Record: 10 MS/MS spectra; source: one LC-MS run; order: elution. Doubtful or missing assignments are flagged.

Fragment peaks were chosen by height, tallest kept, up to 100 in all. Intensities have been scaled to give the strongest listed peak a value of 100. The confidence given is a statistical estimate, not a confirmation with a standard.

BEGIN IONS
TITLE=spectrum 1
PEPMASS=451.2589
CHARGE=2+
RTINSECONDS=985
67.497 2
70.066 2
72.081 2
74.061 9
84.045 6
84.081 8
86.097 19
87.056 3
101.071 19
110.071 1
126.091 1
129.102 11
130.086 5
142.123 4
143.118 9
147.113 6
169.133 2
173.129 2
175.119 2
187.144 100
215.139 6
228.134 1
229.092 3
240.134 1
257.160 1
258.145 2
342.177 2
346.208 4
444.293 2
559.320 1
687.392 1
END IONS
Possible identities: not identified

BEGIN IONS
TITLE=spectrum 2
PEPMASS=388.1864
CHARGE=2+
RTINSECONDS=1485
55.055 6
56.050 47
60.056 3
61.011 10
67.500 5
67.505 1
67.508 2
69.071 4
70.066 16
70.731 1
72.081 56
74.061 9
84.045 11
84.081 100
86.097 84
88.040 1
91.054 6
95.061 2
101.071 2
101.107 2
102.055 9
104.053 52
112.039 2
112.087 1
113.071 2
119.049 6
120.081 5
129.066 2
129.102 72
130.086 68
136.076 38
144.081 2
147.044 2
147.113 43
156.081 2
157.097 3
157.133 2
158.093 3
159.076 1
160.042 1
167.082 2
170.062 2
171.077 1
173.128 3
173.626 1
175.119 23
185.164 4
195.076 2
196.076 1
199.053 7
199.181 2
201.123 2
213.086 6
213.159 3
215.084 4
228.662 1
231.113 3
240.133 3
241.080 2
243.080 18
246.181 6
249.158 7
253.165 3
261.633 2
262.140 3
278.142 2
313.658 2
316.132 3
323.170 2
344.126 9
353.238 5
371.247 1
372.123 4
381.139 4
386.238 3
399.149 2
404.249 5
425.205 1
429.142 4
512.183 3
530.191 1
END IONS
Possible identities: unidentified

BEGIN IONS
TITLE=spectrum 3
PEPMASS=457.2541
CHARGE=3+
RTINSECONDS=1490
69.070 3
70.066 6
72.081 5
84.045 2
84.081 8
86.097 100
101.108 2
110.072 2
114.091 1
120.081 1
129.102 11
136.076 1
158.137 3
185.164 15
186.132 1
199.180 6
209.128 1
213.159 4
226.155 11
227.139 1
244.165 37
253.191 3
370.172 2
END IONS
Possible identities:
#1 LIQTHIYQEPK [about even, 55%]
Explained peaks:
* 86.097 = immonium L/I
* 244.165 = y2
* 129.102 = y1-H2O
* 226.155 = y2-H2O
* 84.081 = immonium K-NH3
* 70.066 = immonium P
* 199.180 = a2
* 84.045 = immonium E-H2O
* 101.108 = immonium K
* 110.072 = immonium H
* 227.139 = y2-NH3
* 136.076 = immonium Y

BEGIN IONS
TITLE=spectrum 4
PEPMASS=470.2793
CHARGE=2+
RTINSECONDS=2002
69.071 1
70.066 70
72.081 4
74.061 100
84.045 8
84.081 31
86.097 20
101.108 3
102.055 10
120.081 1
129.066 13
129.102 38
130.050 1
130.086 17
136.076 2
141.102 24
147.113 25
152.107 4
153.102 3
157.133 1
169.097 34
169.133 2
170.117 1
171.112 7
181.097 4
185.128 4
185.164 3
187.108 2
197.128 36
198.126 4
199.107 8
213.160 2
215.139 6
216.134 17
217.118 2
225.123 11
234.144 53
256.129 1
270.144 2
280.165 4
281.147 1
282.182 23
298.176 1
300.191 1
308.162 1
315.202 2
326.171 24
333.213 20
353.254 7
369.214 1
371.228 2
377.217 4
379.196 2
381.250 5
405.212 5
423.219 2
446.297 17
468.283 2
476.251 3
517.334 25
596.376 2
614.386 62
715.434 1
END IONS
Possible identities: unidentified

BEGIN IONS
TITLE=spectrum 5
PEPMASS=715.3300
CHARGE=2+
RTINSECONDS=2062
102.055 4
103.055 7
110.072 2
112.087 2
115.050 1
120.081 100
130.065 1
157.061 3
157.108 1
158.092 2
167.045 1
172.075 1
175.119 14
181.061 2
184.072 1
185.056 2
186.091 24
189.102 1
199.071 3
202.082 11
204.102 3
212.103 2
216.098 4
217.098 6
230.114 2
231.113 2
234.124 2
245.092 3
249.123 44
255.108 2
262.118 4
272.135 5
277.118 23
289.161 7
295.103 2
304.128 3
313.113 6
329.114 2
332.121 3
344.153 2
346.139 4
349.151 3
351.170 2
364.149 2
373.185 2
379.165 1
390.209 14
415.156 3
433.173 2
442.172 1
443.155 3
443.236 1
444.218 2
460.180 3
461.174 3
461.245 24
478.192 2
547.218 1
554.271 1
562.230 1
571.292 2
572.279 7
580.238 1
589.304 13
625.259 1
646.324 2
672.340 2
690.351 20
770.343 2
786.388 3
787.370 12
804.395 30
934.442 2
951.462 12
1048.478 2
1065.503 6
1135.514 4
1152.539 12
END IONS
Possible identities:
#1 FESNFNTQATNR isolated at M+1 [highly likely, 90%]
Explained peaks:
* 120.081 = immonium F
* 249.123 = a2
* 804.395 = y7
* 461.245 = y4
* 277.118 = b2
* 690.351 = y6
* 390.209 = y3
* 175.119 = y1
* 589.304 = y5
* 951.462 = y8
* 787.370 = y7-NH3
* 1152.539 = y10
* 202.082 = int SN
* 572.279 = y5-NH3
* 289.161 = y2
* 1065.503 = y9
* 272.135 = y2-NH3
* 102.055 = immonium E
* 262.118 = int NF
* 1135.514 = y10-NH3
* 346.139 = b3-H2O
* 216.098 = int NT
* 349.151 = int SNF
* 786.388 = y7-H2O
* 460.180 = b4-H2O
* 373.185 = y3-NH3
* 158.092 = y1-NH3
* 1048.478 = y9-NH3
* 444.218 = y4-NH3
* 234.124 = int NF-CO
* 364.149 = b3
* 571.292 = y5-H2O
* 934.442 = y8-NH3
* 112.087 = immonium R-NH3
* 344.153 = int NTQ
* 212.103 = int TQ-H2O
* 672.340 = y6-H2O
* 230.114 = int TQ
* 478.192 = b4
* 443.236 = y4-H2O
* 184.072 = int SN-H2O
* 157.108 = y1-H2O
* 625.259 = b5

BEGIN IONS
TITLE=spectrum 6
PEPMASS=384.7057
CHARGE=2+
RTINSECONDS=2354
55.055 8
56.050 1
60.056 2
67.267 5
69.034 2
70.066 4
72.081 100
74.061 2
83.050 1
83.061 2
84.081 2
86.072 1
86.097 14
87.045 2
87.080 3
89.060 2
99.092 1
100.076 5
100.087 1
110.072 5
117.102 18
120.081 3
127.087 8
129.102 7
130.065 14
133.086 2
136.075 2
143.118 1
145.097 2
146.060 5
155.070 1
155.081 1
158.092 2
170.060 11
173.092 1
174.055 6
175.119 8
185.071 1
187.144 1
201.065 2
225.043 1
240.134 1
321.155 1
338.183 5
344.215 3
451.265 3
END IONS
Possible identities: unidentified

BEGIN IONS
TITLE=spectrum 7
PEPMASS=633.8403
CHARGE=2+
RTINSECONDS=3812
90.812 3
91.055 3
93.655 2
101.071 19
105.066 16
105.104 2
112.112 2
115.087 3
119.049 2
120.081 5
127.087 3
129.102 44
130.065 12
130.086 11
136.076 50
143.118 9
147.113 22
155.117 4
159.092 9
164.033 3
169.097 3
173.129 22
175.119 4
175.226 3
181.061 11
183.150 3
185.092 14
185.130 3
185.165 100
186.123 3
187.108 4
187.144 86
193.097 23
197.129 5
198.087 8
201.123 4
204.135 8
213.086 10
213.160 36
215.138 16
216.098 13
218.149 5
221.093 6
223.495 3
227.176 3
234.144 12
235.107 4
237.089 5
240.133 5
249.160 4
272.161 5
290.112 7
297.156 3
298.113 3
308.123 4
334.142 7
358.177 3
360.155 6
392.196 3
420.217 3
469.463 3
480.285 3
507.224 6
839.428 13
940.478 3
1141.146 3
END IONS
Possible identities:
#1 LVSQPDFFVSK [more likely than not, 65%]
Explained peaks:
* 185.165 = a2
* 129.102 = y1-H2O
* 213.160 = b2
* 147.113 = y1
* 101.071 = immonium Q
* 839.428 = y7
* 234.144 = y2
* 130.086 = y1-NH3
* 360.155 = int PDF
* 507.224 = int PDFF
* 120.081 = immonium F
* 480.285 = y4
* 420.217 = y7^2

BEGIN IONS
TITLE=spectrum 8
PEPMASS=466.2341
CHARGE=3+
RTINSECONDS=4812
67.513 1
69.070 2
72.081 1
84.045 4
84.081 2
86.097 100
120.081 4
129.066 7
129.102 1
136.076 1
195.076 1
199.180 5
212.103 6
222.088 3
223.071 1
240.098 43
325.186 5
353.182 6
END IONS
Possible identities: no reliable match

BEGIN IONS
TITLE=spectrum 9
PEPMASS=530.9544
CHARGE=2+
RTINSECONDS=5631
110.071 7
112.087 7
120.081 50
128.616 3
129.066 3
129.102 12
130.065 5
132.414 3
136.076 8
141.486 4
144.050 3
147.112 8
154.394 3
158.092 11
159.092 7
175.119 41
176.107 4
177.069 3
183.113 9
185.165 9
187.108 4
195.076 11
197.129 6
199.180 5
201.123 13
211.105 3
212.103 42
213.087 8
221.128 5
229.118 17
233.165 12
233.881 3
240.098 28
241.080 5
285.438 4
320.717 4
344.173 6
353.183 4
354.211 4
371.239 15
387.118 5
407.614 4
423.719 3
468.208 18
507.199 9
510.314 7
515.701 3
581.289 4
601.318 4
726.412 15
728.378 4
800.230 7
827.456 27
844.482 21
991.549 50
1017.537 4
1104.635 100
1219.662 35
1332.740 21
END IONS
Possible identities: none found

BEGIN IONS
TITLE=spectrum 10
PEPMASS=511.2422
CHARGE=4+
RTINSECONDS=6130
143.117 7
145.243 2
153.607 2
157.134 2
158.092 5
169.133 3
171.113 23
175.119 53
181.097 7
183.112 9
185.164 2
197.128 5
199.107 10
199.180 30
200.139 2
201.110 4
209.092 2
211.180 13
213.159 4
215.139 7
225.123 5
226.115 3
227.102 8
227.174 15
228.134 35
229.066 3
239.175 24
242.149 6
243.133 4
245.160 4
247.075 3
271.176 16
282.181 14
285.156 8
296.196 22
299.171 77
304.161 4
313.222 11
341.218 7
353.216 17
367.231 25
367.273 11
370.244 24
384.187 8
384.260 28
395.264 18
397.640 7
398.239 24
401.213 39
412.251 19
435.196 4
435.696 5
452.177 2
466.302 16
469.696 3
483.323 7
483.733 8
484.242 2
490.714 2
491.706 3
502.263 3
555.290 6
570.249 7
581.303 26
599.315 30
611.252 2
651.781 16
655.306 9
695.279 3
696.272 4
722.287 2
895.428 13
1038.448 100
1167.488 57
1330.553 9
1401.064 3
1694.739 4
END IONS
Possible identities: none found

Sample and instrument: This one is from Priestia megaterium NBRC 15308 = ATCC 14581. Protein digestion was performed with trypsin. The instrument used was Q Exactive.